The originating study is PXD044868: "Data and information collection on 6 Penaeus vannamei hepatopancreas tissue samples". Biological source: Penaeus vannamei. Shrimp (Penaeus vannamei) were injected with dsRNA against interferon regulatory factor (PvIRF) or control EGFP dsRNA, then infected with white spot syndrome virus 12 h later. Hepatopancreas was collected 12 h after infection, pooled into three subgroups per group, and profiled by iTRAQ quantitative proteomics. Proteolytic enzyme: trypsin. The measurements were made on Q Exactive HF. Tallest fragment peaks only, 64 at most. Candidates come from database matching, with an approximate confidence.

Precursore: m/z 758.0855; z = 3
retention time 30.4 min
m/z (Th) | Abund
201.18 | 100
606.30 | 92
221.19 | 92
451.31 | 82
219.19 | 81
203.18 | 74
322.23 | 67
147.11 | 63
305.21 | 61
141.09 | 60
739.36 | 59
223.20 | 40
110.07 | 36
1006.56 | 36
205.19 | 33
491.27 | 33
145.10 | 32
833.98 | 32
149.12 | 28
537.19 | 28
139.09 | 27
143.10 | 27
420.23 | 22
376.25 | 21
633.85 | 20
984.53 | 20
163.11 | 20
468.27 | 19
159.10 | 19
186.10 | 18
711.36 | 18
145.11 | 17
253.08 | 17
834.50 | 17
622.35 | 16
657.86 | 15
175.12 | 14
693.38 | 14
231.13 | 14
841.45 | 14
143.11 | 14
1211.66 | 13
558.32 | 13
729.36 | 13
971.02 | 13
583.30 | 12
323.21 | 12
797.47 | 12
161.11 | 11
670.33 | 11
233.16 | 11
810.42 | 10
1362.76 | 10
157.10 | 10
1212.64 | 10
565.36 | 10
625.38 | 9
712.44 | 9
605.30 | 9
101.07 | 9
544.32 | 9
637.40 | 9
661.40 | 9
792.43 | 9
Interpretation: [iTRAQ8plex]-ADDPMK[iTRAQ8plex]PGNTWK[iTRAQ8plex]
Confidence: near certain
Mods: an iTRAQ 8-plex tag on the N-terminus, an iTRAQ 8-plex tag on K6 and an iTRAQ 8-plex tag on K12
Elemental formula: C80[13C]21H162N25[15N]3O28S
Monoisotopic mass: 2271.2450 Da
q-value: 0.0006
Source protein: Sulfotransferase family cytosolic 1B member 1 (C7M84_025025, A0A3R7MNJ3)
Residues: 123-134
Organism: Penaeus vannamei
Measured neutral mass: 2271.235 Da
Order not shown by the fragments: P4-K6, P7-T10
Annotated peaks: 606.30 (b3), 451.31 (y1), 1006.56 (y6), 491.27 (b2), 833.98 (y9^2), 376.25 (b1), 633.85 (b6^2), 637.40 (y2)